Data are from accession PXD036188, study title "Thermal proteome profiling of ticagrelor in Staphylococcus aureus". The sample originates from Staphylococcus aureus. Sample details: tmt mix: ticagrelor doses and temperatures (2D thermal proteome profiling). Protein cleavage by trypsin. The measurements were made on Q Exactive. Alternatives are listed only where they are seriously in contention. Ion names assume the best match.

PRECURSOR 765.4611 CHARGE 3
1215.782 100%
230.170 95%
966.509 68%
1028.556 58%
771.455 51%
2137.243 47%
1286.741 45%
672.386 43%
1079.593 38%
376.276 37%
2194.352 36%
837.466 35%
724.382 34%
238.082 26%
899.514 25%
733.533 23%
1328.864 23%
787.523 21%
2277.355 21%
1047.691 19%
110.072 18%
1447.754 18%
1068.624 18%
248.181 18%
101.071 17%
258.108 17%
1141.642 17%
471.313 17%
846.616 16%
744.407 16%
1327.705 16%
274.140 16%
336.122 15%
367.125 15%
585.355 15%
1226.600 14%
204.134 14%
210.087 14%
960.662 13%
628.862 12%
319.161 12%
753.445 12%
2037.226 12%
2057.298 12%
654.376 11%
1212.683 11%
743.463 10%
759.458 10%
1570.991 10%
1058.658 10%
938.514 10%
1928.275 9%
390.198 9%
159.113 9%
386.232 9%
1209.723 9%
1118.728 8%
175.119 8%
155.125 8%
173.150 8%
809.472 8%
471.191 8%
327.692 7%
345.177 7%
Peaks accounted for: immonium H 110.072, cleaved tag 230.170, y1 376.276, b3 724.382, y2 733.533, prec-H2O^3 759.458, a4 809.472, b4 837.466, y3 846.616, a5 938.514, y4 960.662, b5 966.509, y5 1047.691, b6 1079.593, y6 1118.728, y7 1215.782, y8 1328.864, y10 1570.991
Candidates:
1) [TMT6plex]-HEK[Succinyl]LELPASNIK[TMT6plex]K[TMT6plex] | 0.90
Elemental formula: C95[13C]12H179N22[15N]3O29
Precursor error: +0.0 ppm
Explained intensity: 41%
Cleavages seen: 10 of 12
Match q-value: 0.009
Protein: Small ribosomal subunit protein uS8 (rpsH, P66629)
Protein positions: 22-34
Observed mass: 2293.361 Da
Order taken from the database: H1-K3